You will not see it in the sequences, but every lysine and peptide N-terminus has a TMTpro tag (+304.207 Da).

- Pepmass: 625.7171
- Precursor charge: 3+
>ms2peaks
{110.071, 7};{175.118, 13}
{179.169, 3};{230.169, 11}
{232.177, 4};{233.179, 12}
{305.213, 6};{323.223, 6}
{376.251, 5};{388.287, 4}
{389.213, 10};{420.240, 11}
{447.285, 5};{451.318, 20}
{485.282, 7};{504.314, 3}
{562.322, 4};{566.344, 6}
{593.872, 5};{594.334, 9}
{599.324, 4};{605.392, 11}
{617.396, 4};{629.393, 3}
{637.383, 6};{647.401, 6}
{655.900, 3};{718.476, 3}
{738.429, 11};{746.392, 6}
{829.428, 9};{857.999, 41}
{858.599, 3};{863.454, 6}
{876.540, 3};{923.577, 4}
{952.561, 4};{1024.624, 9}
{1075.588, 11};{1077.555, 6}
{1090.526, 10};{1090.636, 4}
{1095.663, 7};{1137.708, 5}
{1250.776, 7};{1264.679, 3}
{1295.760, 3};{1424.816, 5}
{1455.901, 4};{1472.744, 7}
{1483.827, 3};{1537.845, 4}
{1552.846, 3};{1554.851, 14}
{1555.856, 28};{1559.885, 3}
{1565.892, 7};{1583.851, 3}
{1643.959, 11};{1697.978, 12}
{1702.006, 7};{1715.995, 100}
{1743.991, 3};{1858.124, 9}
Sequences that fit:
* DKATLTADK: 0.99
PTMs: only the fixed ones
Molecular formula: C64[13C]21H146N14[15N]6O25
Calculated monoisotopic mass: 1874.1295 Da
Cleavages seen: 7 of 8
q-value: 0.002
Order not fixed by the main ion series: K2-A3
Peak annotations: 305.213 -> whole tag, 420.240 -> b1, 451.318 -> y1, 566.344 -> y2, 637.383 -> y3, 738.429 -> y4, 923.577 -> b3, 952.561 -> y6, 1024.624 -> b4, 1137.708 -> b5, 1424.816 -> b8, 1455.901 -> y8

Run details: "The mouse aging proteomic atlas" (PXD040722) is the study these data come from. Derived from Mus musculus. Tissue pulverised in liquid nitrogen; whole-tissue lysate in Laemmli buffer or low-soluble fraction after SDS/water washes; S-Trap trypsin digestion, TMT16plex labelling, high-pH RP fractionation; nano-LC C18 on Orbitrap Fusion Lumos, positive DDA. Sample conditions: strain: C57BL/6J; genotype: wild type; mixed in run: ages 6, 15, 24 and 30 months. The peptides come from proteins digested with trypsin. Tandem mass spectra were obtained on Orbitrap Fusion Lumos.